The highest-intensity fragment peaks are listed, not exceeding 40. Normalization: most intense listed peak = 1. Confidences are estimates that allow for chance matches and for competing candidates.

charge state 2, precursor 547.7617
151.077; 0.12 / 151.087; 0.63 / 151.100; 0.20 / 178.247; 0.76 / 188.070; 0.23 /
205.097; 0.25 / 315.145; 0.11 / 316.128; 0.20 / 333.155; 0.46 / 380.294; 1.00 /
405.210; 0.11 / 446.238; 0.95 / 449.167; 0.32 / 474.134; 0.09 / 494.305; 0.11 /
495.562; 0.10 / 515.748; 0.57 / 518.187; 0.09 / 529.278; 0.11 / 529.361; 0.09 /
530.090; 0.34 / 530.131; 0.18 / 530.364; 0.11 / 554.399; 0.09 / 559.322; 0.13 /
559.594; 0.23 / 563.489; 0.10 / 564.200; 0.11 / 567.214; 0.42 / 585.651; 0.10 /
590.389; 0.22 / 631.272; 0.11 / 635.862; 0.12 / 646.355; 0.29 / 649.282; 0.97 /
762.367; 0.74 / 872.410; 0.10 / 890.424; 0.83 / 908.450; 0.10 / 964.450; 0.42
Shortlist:
- GEFDSLLQW (prob. 98%)
PTMs: none
Monoisotopic mass: 1093.5080 Da
Precursor error: +0.8 ppm
Intensity explained: 46%
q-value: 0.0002
Taxon: Homo sapiens
Peak labels: 205.10 -> y1, 315.15 -> y2-H2O, 316.13 -> b3-H2O, 333.16 -> y2, 446.24 -> y3, 449.17 -> b4, 518.19 -> b5-H2O, 559.32 -> y4, 631.27 -> b6-H2O, 646.36 -> y5, 649.28 -> b6, 762.37 -> b7, 872.41 -> b8-H2O, 890.42 -> b8, 908.45 -> y7

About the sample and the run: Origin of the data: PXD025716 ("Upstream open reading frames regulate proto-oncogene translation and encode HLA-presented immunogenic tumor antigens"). The sample material stems from Homo sapiens. Which protease was used? None; the peptides were measured undigested. Fragmentation mode: CID.